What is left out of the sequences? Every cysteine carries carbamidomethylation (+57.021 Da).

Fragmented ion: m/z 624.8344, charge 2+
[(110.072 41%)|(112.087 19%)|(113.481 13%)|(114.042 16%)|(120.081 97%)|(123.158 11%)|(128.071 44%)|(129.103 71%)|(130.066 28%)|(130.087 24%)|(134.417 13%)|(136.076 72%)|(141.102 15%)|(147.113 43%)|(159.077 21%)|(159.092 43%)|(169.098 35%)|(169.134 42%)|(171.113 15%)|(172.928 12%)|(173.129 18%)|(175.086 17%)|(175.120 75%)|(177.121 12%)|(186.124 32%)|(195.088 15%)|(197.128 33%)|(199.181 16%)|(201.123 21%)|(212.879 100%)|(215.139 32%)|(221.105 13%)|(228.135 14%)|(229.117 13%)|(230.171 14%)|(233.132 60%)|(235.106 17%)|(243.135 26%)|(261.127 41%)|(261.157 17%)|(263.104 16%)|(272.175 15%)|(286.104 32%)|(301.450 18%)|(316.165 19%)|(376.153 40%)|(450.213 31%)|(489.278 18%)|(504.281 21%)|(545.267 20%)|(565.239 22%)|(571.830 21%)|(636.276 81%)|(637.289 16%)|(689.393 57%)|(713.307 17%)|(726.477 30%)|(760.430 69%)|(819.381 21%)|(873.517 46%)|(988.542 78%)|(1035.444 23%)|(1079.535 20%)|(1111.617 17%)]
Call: M[Oxidation]LDLASLQSVR (prob. 0.99)
Mods: oxidation on M1 | Chemical formula: C52H93N15O18S | Calculated monoisotopic mass: 1247.6544 Da | Error: -0.1 ppm | Backbone bonds with an ion: 6 of 10 | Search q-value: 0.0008 | Protein match: Uncharacterized protein isoform X1 (si:ch211-107o10.3, A0A8M2BG52) | Protein positions: 106-116 | Residues the ladder does not order: M1-L2, S6-L7, Q8-V10
Interpreted peaks:
* 175.120 = y1
* 489.278 = y4
* 689.393 = y6
* 760.430 = y7
* 873.517 = y8
* 988.542 = y9
* 261.127 = b2
* 376.153 = b3
* 197.128 = b2-CH4SO
* 233.132 = a2
* 112.087 = immonium R-NH3

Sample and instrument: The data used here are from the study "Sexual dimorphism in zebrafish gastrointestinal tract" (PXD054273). Material from Danio rerio was analysed. Sample conditions: material: gastrointestinal tract. Proteolysis was carried out with trypsin. Fragment spectra were generated by HCD and measured on Q Exactive HF.